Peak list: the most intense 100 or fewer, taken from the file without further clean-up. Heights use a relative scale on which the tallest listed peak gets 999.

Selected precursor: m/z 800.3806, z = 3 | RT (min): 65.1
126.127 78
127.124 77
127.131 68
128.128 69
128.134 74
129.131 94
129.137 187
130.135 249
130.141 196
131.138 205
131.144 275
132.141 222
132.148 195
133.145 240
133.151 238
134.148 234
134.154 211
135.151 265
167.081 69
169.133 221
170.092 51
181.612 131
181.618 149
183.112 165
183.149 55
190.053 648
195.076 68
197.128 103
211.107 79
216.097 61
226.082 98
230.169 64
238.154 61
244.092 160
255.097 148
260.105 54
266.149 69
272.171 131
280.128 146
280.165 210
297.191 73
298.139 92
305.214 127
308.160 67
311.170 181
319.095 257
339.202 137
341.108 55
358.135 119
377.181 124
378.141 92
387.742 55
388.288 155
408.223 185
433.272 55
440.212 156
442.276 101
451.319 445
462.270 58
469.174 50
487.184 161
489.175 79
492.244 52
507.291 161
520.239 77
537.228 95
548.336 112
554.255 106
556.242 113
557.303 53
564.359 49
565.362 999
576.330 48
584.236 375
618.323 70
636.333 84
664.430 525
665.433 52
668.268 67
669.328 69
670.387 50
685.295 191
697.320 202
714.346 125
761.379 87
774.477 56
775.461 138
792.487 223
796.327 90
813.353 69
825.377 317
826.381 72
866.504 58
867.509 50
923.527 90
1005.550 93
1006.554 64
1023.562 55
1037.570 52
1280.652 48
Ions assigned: 451.319 (y1 +K(+304.21)) | 565.362 (y2 +N) | 664.430 (y3 +V) | 792.487 (y4 +Q) | 923.527 (y5 +M) | 462.270 (y5++) | 1037.570 (y6 +N) | 1280.652 (y8 +NE) | 190.053 (b1 +(+42.01)-M(+15.99)) | 319.095 (b2 +E) | 548.336 (y2-NH3) | 774.477 (y4-H2O) | 775.461 (y4-NH3) | 255.097 (b2-CH4SO) | 487.184 (b4-H3PO4) | 584.236 (b5-H3PO4) | 697.320 (b6-H3PO4) | 825.377 (b7-H3PO4) | 169.133 (PV-CO internal) | 197.128 (PV internal) | 216.097 (NE-CO internal) | 226.082 (NE-H2O internal) | 244.092 (NE internal) | 260.105 (MQ internal) | 311.170 (PVN internal) | 339.202 (PLQ internal) | 358.135 (NEN internal) | 378.141 (S(+79.97)PL internal) | 440.212 (PVNE internal) | 489.175 (NENM internal) | 554.255 (PVNEN internal) | 685.295 (PVNENM internal) | 305.214 (intact tag) | 126.127 (reporter) | 127.124 (reporter) | 127.131 (reporter) | 128.128 (reporter) | 128.134 (reporter) | 129.131 (reporter) | 129.137 (reporter) | 130.135 (reporter) | 130.141 (reporter) | 131.138 (reporter) | 131.144 (reporter) | 132.141 (reporter) | 132.148 (reporter) | 133.145 (reporter) | 133.151 (reporter) | 134.148 (reporter) | 134.154 (reporter) | 135.151 (reporter) | 665.433 (y3 isotope) | 826.381 (b7-H3PO4 isotope)
Putative peptide: (+42.01)-M(+15.99)EVS(+79.97)PLQPVNENMQVNK(+304.21)
Probability: 0.99
Modified residues: acetylation on the N-terminus, oxidation on M1, phosphorylation on S4 and a TMTpro tag on K17; Formula: C92[13C]7H165N24[15N]2O36PS2; Theoretical neutral mass: 2398.1234 Da; Mass error: -1.4 ppm; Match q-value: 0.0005; Protein: DNA topoisomerase 2-alpha (TOP2A, P11388); Protein positions: 1-17; Organism: Homo sapiens; Measured neutral mass: 2398.120 Da

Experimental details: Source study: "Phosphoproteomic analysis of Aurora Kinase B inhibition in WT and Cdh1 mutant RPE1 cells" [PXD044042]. The sample analysed here came from Homo sapiens. Sample conditions: strain: RPE1; material: cells; tmt mix: wild type and Cdh1 mutant, barasertib and untreated. The proteins were cleaved with trypsin. Instrument = Orbitrap Eclipse; fragmentation = HCD.